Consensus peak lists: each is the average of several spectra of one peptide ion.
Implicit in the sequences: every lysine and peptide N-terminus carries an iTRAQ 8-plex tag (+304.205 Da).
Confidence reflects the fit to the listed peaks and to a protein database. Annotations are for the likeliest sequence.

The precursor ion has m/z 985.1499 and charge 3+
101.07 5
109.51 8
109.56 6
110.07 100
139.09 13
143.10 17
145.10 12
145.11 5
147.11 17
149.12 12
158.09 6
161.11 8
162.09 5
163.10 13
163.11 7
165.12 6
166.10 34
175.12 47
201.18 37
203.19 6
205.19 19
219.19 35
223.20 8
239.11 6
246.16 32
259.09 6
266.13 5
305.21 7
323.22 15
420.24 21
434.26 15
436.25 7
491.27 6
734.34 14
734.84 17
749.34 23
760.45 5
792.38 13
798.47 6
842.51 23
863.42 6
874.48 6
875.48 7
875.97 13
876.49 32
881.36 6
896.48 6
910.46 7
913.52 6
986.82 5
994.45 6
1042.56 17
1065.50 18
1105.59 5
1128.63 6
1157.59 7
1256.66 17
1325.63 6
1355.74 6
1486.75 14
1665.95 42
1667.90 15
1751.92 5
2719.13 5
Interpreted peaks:
y(1)+: 175.12
y(9)+: 913.52
y(10)+: 1042.56
y(11)+: 1157.59
y(12)+: 1256.66
y(13)+: 1355.74
y(14)+: 1486.75
b(1)+: 420.24
b(2)+: 491.27
b(4)+: 792.38
b(5)+: 863.42
b(6)+: 994.45
b(7)+: 1065.50
b(10)++: 734.34
y(1)-NH3+: 158.09
y(9)-NH3+: 896.48
imm. Q: 101.07
imm. H: 110.07
cleaved tag: 305.21
b(10)++ M+1: 734.84
Best hit: DAWDAMAHHQMVVDEQGNLVAVGR
Certainty: firm
Modified residues: only the fixed ones | Chemical formula: C119[13C]7H197N38[15N]O39S2 | Matched intensity: 37% | Species: Escherichia coli | Order not fixed by the main ion series: W3-D4, H8-Q10, Q16-G23

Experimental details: organism=Escherichia coli. Peptide fragmentation: HCD.